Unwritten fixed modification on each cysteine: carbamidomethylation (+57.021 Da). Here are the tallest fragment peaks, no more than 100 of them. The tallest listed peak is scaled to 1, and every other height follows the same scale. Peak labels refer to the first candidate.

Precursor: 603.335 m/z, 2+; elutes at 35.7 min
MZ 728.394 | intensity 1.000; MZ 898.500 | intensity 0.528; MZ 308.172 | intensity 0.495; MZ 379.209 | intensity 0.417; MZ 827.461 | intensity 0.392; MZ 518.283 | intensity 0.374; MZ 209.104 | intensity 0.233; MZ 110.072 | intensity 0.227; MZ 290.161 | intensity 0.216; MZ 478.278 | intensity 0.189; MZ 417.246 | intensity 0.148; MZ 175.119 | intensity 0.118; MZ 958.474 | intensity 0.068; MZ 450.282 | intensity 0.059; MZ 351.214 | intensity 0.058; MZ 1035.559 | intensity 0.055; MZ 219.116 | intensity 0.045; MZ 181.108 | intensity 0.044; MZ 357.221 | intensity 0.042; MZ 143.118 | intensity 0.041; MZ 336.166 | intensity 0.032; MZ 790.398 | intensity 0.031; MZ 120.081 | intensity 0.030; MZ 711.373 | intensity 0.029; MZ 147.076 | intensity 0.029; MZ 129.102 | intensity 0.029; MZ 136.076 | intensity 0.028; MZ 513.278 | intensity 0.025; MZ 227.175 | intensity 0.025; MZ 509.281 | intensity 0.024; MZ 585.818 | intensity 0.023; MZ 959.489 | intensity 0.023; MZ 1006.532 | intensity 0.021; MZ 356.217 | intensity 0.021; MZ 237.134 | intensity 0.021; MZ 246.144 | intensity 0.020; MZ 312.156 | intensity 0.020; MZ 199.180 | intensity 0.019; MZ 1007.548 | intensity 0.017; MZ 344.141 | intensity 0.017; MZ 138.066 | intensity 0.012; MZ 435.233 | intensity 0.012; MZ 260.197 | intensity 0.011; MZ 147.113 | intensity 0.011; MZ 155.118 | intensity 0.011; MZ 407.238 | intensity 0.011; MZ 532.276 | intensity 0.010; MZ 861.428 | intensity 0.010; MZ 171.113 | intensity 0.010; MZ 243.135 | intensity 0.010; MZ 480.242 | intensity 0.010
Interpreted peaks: immonium H (110.07), a2 (143.12), b2 (171.11), y1 (175.12), int HA-28 (181.11), int HA (209.10), int VH (237.13), int LE (243.14), b3-18 (290.16), b3 (308.17), int PVD (312.16), a4 (351.21), b4 (379.21), int VHAV (407.24), y3 (417.25), a5 (450.28), b5 (478.28), y9-18^2 (509.28), y9^2 (518.28), y4 (532.28), y6-17 (711.37), y6 (728.39), y7 (827.46), y8 (898.50), y9 (1035.56)
Potential peptides:
1. AVHAVPVDLER [high]
Modified residues: none
Chemical formula: C53H88N16O16
Protein: Prickle planar cell polarity protein 3 (PRICKLE3, O43900)
Residues: 57-67
Neutral mass: 1204.655 Da

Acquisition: Derived from Homo sapiens. Precursors were fragmented using HCD.